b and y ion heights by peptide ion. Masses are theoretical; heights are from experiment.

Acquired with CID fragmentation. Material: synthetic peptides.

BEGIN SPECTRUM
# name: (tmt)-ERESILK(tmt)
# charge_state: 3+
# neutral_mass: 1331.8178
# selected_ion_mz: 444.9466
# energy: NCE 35
# m/e,I,ion
188.642,2,y1 2+
245.184,7,y2 2+
258.161,21,b2 2+
322.682,25,b3 2+
345.242,9,y4 2+
359.213,14,b1
366.198,25,b4 2+
376.276,84,y1
409.763,4,y5 2+
422.740,27,b5 2+
479.282,17,b6 2+
487.813,56,y6 2+
489.360,100,y2
515.314,6,b2
602.444,20,y3
644.357,11,b3
689.476,14,y4
731.389,6,b4
818.518,8,y5
844.473,3,b5
957.557,2,b6
END SPECTRUM

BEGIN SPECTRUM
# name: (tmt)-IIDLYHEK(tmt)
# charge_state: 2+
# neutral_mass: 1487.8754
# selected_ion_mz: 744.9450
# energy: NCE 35
# m/e,I,ion
343.254,21,b1
376.276,27,y1
456.338,12,b2
505.318,24,y2
517.279,2,y6 2+
557.311,2,b7 2+
571.365,100,b3
573.821,5,y7 2+
642.377,37,y3
684.449,22,b4
805.441,21,y4
847.513,25,b5
918.525,76,y5
984.572,13,b6
1033.552,20,y6
1113.614,21,b7
1146.636,24,y7
END SPECTRUM

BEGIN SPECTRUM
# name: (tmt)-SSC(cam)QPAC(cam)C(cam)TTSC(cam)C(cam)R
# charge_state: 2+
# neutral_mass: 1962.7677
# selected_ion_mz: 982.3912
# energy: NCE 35
# m/e,I,ion
317.202,3,b1
335.150,5,y2
404.234,2,b2
472.673,2,y7 2+
495.180,2,y3
564.265,18,b3
582.212,14,y4
683.260,13,y5
692.323,73,b4
780.778,1,y12 2+
784.308,12,y6
789.376,5,b5
824.294,8,y13 2+
860.413,29,b6
944.338,22,y7
1020.444,19,b7
1104.369,18,y8
1175.406,8,y9
1180.475,9,b8
1272.459,100,y10
1281.522,4,b9
1382.570,11,b10
1400.517,8,y11
1469.602,4,b11
1560.548,5,y12
1629.633,7,b12
1647.580,12,y13
1789.663,3,b13
END SPECTRUM

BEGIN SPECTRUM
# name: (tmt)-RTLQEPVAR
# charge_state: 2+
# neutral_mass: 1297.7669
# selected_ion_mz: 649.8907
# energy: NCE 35
# m/e,I,ion
246.156,2,y2
345.224,15,y3
386.271,11,b1
429.256,9,b5 2+
442.277,100,y4
457.259,1,y8 2+
477.782,14,b6 2+
487.319,2,b2
527.316,18,b7 2+
562.835,28,b8 2+
571.320,18,y5
600.403,6,b3
699.378,4,y6
728.462,14,b4
812.462,14,y7
857.504,87,b5
913.510,36,y8
954.557,7,b6
1053.625,8,b7
1124.662,38,b8
END SPECTRUM

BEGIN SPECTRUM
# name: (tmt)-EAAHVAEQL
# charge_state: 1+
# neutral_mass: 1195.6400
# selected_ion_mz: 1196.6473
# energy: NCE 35
# m/e,I,ion
359.213,6,b1
430.250,14,b2
501.287,29,b3
638.346,81,b4
696.367,14,y6
737.414,100,b5
767.405,6,y7
808.451,54,b6
838.442,12,y8
937.494,88,b7
1065.553,100,b8
END SPECTRUM

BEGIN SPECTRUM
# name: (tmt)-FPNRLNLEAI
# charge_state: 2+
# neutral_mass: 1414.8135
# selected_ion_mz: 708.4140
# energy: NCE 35
# m/e,I,ion
377.239,25,b1
429.263,2,b5 2+
486.285,9,b6 2+
520.298,2,y9 2+
542.827,9,b7 2+
588.334,3,b3
607.348,100,b8 2+
642.867,37,b9 2+
744.435,2,b4
828.494,2,y7
857.519,1,b5
942.537,1,y8
971.562,2,b6
1039.589,56,y9
1084.646,2,b7
1213.689,4,b8
1284.726,1,b9
END SPECTRUM

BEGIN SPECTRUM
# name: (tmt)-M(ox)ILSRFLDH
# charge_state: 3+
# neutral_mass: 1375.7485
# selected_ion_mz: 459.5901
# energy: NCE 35
# m/e,I,ion
156.077,12,y1
271.104,2,y2
344.182,1,y5 2+
377.206,2,b1
384.188,3,y3
387.698,2,y6 2+
423.757,7,b5 2+
444.240,8,y7 2+
490.290,4,b2
497.291,2,b6 2+
531.256,2,y4
553.833,7,b7 2+
603.374,2,b3
611.347,100,b8 2+
774.389,1,y6
END SPECTRUM

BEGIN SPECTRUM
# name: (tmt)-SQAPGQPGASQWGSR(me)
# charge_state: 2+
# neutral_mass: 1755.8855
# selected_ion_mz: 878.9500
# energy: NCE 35
# m/e,I,ion
317.202,7,b1
333.188,1,y3
445.261,30,b2
516.298,41,b3
519.267,3,y4
613.351,1,b4
621.305,1,y12 2+
647.326,2,y5
670.372,5,b5
734.358,6,y6
798.431,63,b6
805.395,3,y7
862.417,3,y8
952.505,3,b8
959.469,75,y9
1023.542,6,b9
1087.528,3,y10
1110.574,4,b10
1144.549,7,y11
1238.633,6,b11
1241.602,100,y12
1312.639,18,y13
1424.712,3,b12
1440.698,5,y14
1481.733,1,b13
1568.766,3,b14
END SPECTRUM

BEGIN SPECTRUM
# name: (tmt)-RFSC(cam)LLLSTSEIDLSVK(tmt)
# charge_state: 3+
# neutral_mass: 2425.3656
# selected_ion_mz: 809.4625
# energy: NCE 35
# m/e,I,ion
376.276,43,y1
386.271,5,b1
395.747,1,y5 2+
447.247,4,b5 2+
452.289,2,y6 2+
475.344,20,y2
503.789,12,b6 2+
533.340,2,b2
560.327,19,y8 2+
562.376,51,y3
603.847,11,b8 2+
610.850,1,y9 2+
620.372,2,b3
654.371,11,b9 2+
675.460,30,y4
697.887,13,b10 2+
710.908,1,y11 2+
762.408,81,b11 2+
767.451,13,y12 2+
780.402,20,b4
790.487,74,y5
818.950,13,b12 2+
823.992,4,y13 2+
876.464,100,b13 2+
893.486,6,b5
903.571,50,y6
933.006,60,b14 2+
947.524,5,y15 2+
976.522,38,b15 2+
1006.571,6,b6
1021.058,2,y16 2+
1026.056,17,b16 2+
1032.614,10,y7
1119.646,11,y8
1206.687,2,b8
1220.694,2,y9
1307.726,8,y10
1394.766,1,b10
1420.810,2,y11
1523.809,2,b11
END SPECTRUM